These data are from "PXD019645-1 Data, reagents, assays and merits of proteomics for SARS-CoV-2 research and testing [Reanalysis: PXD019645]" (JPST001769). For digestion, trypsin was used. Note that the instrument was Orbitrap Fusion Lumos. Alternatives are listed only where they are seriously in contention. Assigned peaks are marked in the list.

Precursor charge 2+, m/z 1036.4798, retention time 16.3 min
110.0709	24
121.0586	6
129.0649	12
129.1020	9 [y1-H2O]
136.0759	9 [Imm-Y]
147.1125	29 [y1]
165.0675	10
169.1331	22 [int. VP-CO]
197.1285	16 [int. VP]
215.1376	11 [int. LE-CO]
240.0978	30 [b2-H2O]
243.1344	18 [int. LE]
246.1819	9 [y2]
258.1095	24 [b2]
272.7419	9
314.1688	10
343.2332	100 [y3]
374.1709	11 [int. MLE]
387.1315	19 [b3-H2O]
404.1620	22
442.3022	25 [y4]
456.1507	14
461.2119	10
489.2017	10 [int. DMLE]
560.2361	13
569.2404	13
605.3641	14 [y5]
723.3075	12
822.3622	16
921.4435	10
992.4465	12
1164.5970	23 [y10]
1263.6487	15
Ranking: {"EQM(ox)C(cam)LMVADMLEYVPVK": "80%", "EQMC(cam)LM(ox)VADMLEYVPVK": "20%"}
These differ only in where the modification sits.
Measured neutral mass: 2070.945 Da